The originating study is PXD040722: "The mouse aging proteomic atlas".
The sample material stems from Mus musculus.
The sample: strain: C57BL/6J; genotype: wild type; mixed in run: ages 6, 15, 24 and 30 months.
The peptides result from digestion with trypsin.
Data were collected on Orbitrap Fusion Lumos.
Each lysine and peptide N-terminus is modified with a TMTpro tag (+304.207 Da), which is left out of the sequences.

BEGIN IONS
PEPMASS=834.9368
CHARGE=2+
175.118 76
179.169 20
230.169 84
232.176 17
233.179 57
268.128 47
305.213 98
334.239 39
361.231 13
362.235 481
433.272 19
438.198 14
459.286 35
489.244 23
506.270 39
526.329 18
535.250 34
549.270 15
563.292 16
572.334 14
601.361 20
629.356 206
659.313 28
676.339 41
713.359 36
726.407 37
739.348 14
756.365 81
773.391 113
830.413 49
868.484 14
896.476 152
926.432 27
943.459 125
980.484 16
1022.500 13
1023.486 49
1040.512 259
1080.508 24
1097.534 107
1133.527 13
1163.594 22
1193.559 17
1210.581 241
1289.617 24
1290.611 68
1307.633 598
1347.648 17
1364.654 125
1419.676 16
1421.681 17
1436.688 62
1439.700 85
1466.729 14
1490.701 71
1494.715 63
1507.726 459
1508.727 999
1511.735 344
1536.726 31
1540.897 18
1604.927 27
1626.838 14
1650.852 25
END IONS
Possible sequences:
- GPP[+15.9949]GPP[+15.9949]GPP[+15.9949]GPSFR, probability 90%
PTMs: oxidation on P3, oxidation on P6 and oxidation on P9
Molecular formula: C69[13C]7H114N18[15N]2O22
Precursor mass error: -0.1 ppm
Share of listed intensity explained: 55%
Species: Mus musculus
Order not shown by the fragments: P11-F13
Identified fragments:
ion	m/z
y1	175.118
y4	506.270
y5	563.292
y6	676.339
y7	773.391
y8	830.413
y9	943.459
y10	1040.512
y11	1097.534
y11²⁺	549.270
y12	1210.581
y13	1307.633
b1	362.235
b2	459.286
b3	572.334
b4	629.356
b5	726.407
b7	896.476
b10	1163.594
y4-NH3	489.244
y6-NH3	659.313
y7-NH3	756.365
y9-NH3	926.432
y10-H2O	1022.500
y10-NH3	1023.486
y11-NH3	1080.508
y12-NH3	1193.559
y13-H2O	1289.617
y13-NH3	1290.611
a1	334.239
a4	601.361
a7	868.484
internal-PP[+15.9949]G	268.128
internal-P[+15.9949]GPP[+15.9949]G	438.198
internal-PP[+15.9949]GPP[+15.9949]G	535.250
cleaved tag	305.213